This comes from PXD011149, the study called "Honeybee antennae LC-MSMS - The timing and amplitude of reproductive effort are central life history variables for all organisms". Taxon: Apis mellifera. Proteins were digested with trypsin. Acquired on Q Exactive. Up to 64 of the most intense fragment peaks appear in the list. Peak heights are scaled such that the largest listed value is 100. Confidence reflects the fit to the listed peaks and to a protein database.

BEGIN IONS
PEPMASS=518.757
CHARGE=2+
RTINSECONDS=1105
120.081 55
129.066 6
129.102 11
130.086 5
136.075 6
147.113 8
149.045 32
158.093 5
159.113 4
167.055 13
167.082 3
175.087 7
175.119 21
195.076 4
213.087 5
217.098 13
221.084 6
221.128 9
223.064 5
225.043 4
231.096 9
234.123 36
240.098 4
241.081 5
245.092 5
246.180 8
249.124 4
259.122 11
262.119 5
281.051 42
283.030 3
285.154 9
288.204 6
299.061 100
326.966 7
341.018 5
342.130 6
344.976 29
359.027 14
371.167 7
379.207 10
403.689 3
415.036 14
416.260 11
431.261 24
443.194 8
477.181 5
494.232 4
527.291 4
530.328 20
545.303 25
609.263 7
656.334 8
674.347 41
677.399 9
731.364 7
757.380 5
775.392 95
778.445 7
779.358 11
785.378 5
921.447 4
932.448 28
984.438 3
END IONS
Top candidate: NFTEEQLR
Est. probability: 0.99
Chemical formula: C44H69N13O16 | Calculated mass: 1035.4985 Da | Share of listed intensity explained: 36% | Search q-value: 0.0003 | Protein: Transgelin (408572, A0A7M7R2L6) | Residues: 152-159 | Organism: Apis mellifera
Ions assigned: imm(F) = 120.081 | y1-NH3+ = 158.093 | y1+ = 175.119 | a2+ = 234.123 | b2-NH3+ = 245.092 | b2+ = 262.119 | y2+ = 288.204 | y3+ = 416.260 | y4-H2O+ = 527.291 | y4+ = 545.303 | y5-H2O+ = 656.334 | y5+ = 674.347 | y6-H2O+ = 757.380 | y6+ = 775.392